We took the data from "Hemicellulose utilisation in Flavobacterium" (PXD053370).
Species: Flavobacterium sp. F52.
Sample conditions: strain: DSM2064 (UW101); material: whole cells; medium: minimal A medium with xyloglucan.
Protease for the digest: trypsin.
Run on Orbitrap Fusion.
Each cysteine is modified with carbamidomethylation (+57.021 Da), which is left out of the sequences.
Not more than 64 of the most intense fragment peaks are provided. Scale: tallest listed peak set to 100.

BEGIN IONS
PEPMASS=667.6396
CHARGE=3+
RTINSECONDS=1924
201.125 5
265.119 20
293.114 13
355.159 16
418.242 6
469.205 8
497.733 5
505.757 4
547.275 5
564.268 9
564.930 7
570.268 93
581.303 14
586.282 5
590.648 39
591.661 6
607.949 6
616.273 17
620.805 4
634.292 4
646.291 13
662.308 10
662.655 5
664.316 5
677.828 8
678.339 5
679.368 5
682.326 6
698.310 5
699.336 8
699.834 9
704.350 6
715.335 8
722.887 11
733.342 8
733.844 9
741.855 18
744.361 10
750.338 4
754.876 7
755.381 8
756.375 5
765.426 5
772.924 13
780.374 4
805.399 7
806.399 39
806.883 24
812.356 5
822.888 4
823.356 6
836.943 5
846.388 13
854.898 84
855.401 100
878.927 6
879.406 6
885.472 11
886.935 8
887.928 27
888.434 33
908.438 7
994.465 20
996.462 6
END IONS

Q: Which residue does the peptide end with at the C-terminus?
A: R, that is, arginine.

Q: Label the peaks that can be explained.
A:
mz,ion
418.242,y3 +KDR
581.303,y4 +Y
744.361,y5 +Y
994.465,y7 +SY
497.733,y7^2
547.275,y8^2 +V
620.805,y9^2 +F
677.828,y10^2 +N
741.855,y11^2 +Q
854.898,y13^2 +PE
570.268,y13^3
293.114,b2 +YE
733.342,y11-NH3^2
846.388,y13-NH3^2
265.119,a2
355.159,internal-PEQ
469.205,internal-PEQN
616.273,internal-PEQNF
733.844,y11-NH3^2 iso1
855.401,y13^2 iso1

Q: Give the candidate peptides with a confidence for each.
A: YEPEQNFVSYYYKDR
Confidence in the match: 0.99